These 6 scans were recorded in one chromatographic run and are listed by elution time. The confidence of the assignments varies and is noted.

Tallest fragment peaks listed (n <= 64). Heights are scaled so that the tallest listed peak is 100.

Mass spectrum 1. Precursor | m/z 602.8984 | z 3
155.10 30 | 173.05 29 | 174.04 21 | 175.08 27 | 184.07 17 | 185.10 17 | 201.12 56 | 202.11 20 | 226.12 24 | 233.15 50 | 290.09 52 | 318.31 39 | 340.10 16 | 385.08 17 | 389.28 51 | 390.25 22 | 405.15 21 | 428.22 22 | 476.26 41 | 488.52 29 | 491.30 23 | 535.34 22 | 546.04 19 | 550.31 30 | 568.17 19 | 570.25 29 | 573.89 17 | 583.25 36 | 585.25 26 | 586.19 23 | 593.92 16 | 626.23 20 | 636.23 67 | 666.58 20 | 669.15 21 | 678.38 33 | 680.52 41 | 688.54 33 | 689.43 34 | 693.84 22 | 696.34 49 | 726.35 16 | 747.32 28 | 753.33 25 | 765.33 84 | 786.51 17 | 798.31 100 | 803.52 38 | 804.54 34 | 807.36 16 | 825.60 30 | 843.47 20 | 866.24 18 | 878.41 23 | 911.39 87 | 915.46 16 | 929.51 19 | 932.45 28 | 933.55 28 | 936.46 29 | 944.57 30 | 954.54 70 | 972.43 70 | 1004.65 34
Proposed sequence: (+57.02)-EC(+57.02)C(+57.02)HGDLLEC(+57.02)ADDR
Confidence: about even, 50%
Other contenders: EC(+57.02)C(+57.02)H(+57.02)GDLLEC(+57.02)ADDR (less likely, 15%)
What each peak is, taking the likeliest candidate: y1 (175.08) | y2 (290.09) | y3 (405.15) | y4 (476.26) | b4-H2O (626.23) | y5 (636.23) | b10 2+ (666.58) | y6-H2O (747.32) | y6 (765.33) | y7 (878.41) | b7 (929.51)

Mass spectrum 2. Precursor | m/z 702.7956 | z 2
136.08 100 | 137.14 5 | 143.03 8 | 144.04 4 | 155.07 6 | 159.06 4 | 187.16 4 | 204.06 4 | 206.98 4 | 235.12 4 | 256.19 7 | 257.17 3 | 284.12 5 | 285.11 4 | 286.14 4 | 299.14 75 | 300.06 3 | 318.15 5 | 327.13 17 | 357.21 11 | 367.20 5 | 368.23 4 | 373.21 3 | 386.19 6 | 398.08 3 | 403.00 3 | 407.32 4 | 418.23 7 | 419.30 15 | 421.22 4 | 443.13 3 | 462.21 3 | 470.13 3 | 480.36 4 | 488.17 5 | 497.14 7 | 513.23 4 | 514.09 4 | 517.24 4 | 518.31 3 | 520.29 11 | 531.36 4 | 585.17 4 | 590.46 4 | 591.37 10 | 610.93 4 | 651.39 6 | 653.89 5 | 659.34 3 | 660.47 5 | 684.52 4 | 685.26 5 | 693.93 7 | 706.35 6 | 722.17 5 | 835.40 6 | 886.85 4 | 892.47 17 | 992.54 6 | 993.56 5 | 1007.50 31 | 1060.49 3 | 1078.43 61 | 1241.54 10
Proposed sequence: YYADGEDAYAMK(+8.01)
Confidence: almost certain, 99%
Molecular formula: C56[13C]6H85N11[15N]2O22S; Cleavages seen: 11 of 11; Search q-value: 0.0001; Order taken from the database: none
What each peak is: y1 (155.07) | y2 (286.14) | a2 (299.14) | b2 (327.13) | y3 (357.21) | b3 (398.08) | y7 2+ (418.23) | b4 (513.23) | y4 (520.29) | y5 (591.37) | precursor-H2O 2+ (693.93) | y6 (706.35) | y7 (835.40) | y8 (892.47) | y9 (1007.50) | y10-H2O (1060.49) | y10 (1078.43) | y11 (1241.54)

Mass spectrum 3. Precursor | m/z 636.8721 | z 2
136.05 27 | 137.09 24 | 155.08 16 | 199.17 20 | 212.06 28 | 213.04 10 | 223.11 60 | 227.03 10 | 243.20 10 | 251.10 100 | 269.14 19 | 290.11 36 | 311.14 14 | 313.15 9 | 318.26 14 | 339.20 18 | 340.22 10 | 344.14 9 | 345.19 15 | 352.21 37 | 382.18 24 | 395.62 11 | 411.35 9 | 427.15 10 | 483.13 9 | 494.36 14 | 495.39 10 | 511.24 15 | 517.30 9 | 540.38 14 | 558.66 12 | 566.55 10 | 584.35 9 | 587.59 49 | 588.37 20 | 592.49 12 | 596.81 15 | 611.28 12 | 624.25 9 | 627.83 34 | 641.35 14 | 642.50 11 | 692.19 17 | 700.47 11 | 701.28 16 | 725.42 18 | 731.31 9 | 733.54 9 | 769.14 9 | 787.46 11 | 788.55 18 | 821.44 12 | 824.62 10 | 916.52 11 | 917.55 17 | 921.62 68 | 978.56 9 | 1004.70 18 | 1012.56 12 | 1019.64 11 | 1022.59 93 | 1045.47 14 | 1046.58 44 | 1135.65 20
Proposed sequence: HLTPVTLELGGK(+8.01)
Confidence: almost certain, 99%
Molecular formula: C51[13C]6H97N13[15N]2O17; Cleavages seen: 11 of 11; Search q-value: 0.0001; Order taken from the database: none
What each peak is: y1 (155.08) | y2 (212.06) | a2 (223.11) | b2 (251.10) | y3 (269.14) | b3 (352.21) | y4 (382.18) | y5 (511.24) | y6 (624.25) | precursor-H2O 2+ (627.83) | y7 (725.42) | y8 (824.62) | y9 (921.62) | y10 (1022.59) | y11 (1135.65)

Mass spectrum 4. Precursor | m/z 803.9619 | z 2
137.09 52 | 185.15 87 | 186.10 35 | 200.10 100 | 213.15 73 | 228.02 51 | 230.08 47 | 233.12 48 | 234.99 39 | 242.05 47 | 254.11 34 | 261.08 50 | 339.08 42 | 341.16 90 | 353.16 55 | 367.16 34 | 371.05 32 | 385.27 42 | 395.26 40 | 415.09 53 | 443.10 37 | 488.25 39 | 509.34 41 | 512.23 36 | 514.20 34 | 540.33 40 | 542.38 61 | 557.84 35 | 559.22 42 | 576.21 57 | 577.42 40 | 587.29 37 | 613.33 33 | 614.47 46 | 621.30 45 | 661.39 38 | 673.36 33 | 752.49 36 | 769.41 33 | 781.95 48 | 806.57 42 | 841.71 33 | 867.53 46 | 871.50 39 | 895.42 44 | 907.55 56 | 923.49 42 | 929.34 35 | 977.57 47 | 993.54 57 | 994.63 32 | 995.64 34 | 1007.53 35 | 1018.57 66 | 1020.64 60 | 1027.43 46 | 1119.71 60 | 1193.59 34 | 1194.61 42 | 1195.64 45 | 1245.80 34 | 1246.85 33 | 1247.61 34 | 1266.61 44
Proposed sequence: unknown

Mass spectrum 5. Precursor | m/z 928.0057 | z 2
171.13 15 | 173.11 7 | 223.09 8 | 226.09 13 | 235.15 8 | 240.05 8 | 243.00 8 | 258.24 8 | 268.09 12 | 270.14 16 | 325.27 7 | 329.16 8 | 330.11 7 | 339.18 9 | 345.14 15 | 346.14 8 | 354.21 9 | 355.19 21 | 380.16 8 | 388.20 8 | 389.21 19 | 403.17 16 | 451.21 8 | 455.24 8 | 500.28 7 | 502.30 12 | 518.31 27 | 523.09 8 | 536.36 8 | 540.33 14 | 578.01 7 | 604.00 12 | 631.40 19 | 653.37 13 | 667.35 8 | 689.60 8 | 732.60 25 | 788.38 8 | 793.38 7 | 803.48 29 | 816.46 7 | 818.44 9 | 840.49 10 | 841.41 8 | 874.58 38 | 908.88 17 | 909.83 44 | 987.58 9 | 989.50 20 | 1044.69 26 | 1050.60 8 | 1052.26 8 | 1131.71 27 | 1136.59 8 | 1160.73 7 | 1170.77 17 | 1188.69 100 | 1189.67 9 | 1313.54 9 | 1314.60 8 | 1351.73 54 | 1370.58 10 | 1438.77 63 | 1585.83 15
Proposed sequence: IGVFSYGSGLAATLYSLK(+8.01)
Confidence: almost certain, 99%
Molecular formula: C81[13C]6H135N17[15N]2O25; Cleavages seen: 15 of 17; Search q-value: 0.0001; Order taken from the database: I1-G2, L17-K18
What each peak is: b2 (171.13) | y2 (268.09) | b3 (270.14) | y3 (355.19) | a4 (389.21) | y4-H2O (500.28) | y4 (518.31) | y10 2+ (523.09) | y5 (631.40) | b6 (667.35) | y6 (732.60) | y7 (803.48) | y8 (874.58) | y9 (987.58) | y10 (1044.69) | y11 (1131.71) | y12-H2O (1170.77) | y12 (1188.69) | y12 M+1 (1189.67) | y13 (1351.73) | y14 (1438.77) | y15 (1585.83)

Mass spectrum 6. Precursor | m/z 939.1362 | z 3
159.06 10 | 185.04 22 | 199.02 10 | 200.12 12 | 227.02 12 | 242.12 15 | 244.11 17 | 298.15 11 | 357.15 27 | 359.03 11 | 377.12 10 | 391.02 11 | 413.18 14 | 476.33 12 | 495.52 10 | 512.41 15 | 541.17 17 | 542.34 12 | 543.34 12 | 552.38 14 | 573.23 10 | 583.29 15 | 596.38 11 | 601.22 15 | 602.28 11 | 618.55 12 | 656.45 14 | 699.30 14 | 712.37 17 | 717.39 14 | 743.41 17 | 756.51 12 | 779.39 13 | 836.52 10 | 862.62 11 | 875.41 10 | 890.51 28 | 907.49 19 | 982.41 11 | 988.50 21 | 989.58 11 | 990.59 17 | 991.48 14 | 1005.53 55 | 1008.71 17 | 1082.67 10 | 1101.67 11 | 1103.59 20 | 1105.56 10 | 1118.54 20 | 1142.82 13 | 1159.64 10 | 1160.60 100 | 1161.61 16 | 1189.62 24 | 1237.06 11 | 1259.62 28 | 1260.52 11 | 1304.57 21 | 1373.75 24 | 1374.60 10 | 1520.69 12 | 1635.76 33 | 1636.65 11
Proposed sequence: IPVIENLGATLDQFDAIDFSDNEIR(+10.01)
Confidence: almost certain, 99%
Molecular formula: C118[13C]6H193N27[15N]4O43; Cleavages seen: 15 of 24; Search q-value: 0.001; Order taken from the database: I1-E5, N6-L7, L11-F14, N22-E23
What each peak is: y1 (185.04) | y2 (298.15) | y4 (541.17) | b5 (552.38) | y5 (656.45) | y6 (743.41) | b14 2+ (756.51) | b7 (779.39) | b8 (836.52) | y7 (890.51) | b9 (907.49) | y8-NH3 (988.50) | y8-NH3 M+1 (989.58) | y17 2+ or b10-H2O (990.59) | y8 (1005.53) | b10 (1008.71) | b11-H2O (1103.59) | y9 (1118.54) | y10 (1189.62) | b23 2+ (1259.62) | y11 (1304.57)

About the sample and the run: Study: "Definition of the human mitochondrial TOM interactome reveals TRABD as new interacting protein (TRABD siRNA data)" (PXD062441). This one is from Homo sapiens. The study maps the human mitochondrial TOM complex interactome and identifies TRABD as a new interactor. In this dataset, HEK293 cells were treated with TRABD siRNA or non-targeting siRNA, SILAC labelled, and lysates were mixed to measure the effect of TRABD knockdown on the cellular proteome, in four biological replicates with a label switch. Recorded for this sample: strain: HEK293 Flp-In T-REx; material: whole cell lysate; medium: SILAC DMEM high glucose with 10% dialyzed FBS; time: 72 h after siRNA transfection; silac mix: TRABD siRNA versus non-targeting siRNA. The proteins were cleaved with trypsin. The instrument in this experiment was Orbitrap Ascend; ions were fragmented by HCD. Low-resolution MS/MS; allow 0.5 m/z on fragment masses.